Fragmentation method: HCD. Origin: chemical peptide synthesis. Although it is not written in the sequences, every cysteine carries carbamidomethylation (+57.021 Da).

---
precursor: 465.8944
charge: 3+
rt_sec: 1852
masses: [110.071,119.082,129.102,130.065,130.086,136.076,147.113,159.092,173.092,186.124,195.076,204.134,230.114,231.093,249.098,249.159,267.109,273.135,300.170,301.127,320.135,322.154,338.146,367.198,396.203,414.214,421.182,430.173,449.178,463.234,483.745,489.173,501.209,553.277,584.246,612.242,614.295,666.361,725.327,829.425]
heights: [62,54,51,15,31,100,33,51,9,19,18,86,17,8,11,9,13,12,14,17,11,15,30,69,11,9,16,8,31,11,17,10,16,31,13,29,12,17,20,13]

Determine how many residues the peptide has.
Residue count: 11.

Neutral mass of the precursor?
1394.661 Da, calculated as (m/z − 1.00728) × 3.

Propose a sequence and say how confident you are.
TQAEHYLWYGK
Match probability: 0.99

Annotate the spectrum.
147.113 y1, 204.134 y2, 367.198 y3, 553.277 y4, 666.361 y5, 829.425 y6, 483.745 y7^2+, 230.114 b2, 129.102 y1-H2O, 130.086 y1-NH3, 186.124 y2-H2O, 249.098 int. EH-H2O, 267.109 int. EH, 273.135 int. HY-CO, 300.170 int. LW, 301.127 int. HY, 320.135 int. AEH-H2O, 338.146 int. AEH, 414.214 int. HYL, 430.173 int. EHY, 463.234 int. YLW, 501.209 int. AEHY, 110.071 imm(H), 136.076 imm(Y), 159.092 imm(W)

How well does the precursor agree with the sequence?
Compared with the calculated m/z (465.8946), the error amounts to -0.4 ppm.

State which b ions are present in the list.
b2.